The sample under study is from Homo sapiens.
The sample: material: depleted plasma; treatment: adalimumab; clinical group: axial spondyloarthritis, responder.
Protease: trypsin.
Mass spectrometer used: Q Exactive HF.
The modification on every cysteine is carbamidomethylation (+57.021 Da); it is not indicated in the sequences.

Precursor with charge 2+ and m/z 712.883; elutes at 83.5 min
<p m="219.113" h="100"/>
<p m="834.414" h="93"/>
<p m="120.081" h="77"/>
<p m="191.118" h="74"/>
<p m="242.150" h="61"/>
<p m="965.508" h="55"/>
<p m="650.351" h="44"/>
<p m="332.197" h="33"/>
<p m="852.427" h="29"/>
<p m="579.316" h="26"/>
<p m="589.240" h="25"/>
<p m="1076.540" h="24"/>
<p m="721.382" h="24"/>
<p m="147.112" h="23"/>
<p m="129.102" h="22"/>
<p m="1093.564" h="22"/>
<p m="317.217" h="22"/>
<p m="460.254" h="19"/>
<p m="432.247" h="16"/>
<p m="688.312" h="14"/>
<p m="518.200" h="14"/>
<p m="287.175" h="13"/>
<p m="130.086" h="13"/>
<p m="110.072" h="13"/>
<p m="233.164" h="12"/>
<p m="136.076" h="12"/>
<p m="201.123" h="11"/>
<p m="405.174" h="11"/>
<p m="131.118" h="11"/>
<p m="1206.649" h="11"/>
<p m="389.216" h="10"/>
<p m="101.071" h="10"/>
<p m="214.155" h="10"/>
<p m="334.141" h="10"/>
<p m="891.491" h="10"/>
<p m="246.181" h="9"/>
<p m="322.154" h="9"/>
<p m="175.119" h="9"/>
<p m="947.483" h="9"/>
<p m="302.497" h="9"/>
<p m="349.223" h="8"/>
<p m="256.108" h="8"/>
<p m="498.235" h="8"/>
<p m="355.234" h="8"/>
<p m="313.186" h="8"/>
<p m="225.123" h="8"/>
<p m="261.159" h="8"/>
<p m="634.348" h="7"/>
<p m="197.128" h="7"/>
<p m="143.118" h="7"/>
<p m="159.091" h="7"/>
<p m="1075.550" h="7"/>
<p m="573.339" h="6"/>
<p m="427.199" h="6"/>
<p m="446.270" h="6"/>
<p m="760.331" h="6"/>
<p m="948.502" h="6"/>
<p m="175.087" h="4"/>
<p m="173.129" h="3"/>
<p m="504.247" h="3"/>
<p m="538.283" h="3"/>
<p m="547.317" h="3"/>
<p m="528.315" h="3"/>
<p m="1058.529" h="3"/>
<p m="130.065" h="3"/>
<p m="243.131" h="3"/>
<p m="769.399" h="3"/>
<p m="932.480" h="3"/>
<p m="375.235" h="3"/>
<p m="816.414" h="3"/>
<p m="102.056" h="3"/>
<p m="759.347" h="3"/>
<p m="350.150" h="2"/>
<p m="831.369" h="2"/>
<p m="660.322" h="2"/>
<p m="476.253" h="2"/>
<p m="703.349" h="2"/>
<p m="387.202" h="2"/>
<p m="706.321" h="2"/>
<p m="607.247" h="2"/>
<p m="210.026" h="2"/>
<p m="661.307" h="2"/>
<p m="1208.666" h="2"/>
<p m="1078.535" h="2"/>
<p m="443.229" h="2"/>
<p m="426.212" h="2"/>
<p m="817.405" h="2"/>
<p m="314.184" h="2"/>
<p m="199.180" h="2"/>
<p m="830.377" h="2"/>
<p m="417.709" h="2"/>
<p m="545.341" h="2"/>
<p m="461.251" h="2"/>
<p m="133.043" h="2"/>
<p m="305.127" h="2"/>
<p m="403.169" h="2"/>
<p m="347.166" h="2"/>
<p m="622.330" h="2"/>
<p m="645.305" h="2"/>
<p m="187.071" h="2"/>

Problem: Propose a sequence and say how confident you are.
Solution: {"AFIQLW(+15.99)AFDAVK": 0.90}

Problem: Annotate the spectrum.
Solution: b2 at 219.113, y7-H2O at 834.414, imm. F at 120.081, a2 at 191.118, IQ internal at 242.150, y8 at 965.508, y6 at 650.351, b3 at 332.197, y7 at 852.427, y5 at 579.316, y9-NH3 at 1076.540, y1 at 147.112, y1-H2O at 129.102, y9 at 1093.564, y3 at 317.217, b4 at 460.254, y4 at 432.247, y1-NH3 at 130.086, FI-CO internal at 233.164, AFDA internal at 405.174, y10 at 1206.649, FIQ internal at 389.216, imm. Q at 101.071, IQ-CO internal at 214.155, AFD internal at 334.141, y2 at 246.181, IQL internal at 355.234, FI internal at 261.159, imm. W at 159.091, y9-H2O at 1075.550, b5 at 573.339, y9-H2O++ at 538.283, LW(+15.99)A internal at 387.202, b4-NH3 at 443.229, b3-H2O at 314.184, y7-H2O++ at 417.709, a5 at 545.341, DA internal at 187.071

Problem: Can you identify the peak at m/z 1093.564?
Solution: m/z 1093.564, ion y9, the last 9 residues (QLWAFDAVK), charge 1+.